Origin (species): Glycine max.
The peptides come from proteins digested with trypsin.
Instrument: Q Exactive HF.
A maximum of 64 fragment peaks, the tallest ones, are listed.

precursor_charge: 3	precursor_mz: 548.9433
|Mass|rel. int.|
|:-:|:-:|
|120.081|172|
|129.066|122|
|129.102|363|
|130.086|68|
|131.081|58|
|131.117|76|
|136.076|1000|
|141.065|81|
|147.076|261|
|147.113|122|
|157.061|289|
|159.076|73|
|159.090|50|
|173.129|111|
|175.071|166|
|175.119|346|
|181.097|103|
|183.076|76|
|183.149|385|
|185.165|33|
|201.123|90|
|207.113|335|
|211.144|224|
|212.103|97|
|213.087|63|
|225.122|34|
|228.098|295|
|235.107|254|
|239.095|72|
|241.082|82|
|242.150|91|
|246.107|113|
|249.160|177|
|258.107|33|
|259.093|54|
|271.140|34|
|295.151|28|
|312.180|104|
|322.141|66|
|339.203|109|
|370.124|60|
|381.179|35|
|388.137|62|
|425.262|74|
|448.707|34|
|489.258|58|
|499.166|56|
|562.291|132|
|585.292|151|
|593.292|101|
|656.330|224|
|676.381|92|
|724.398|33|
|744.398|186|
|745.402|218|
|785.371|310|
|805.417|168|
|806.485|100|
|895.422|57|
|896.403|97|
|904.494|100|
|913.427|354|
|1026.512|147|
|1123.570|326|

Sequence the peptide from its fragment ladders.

Taking the precursor at m/z 548.9433 with its charge of 3+, we get a neutral mass of 1643.808 Da.

For the y series, read from the C-terminus and start from water plus a proton (19.018):
y1 175.119: +156.101 = R
y2 312.180: +137.061 = H
y3 425.262: +113.082 = L/I
y4 585.292: +160.030 = C(+57.02)
y5 656.330: +71.038 = A
y6 785.371: +129.041 = E
y7 913.427: +128.056 = Q
y8 1026.512: +113.085 = L/I
y9 1123.570: +97.058 = P
From the last y ion up to MH+: 521.25 = residues not identified by this step

b series, reading in from the N-terminus, initial value a proton (1.007):
b2 175.071: +174.064 = tentatively S + S
b3 246.107: +71.036 = A

The complement of y 1123.570 lies 276.15 from b 246.107: possibly L/I + Y

These singly charged ions give only part of the sequence: <gap 174.064>A<gap 276.15>PLQEAC(cam)LHR. Mass does not tell L from I, so L stands for either.

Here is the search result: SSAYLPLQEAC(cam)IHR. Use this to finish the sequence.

174.064 = SS (calculated 174.064)
276.15 = YL (calculated 276.147)
Its calculated mass is 1643.809 Da, and the precursor gives 1643.808.

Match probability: 99%
Identified fragments:
mz,ion
131.081,int SA-CO
136.076,immonium Y
141.065,int SA-H2O
147.076,a2
157.061,b2-H2O
159.076,int SA
175.071,b2
175.119,y1
183.149,int LP-CO
207.113,int AY-CO
211.144,int LP
228.098,b3-H2O
235.107,int AY
242.150,int LQ
246.107,b3
258.107,int QE
295.151,y2-NH3
312.180,y2
322.141,int SAY
339.203,int PLQ
425.262,y3
448.707,y7-NH3++
562.291,y9++
585.292,y4
656.330,y5
785.371,y6
895.422,y7-H2O
896.403,y7-NH3
913.427,y7
1026.512,y8
1123.570,y9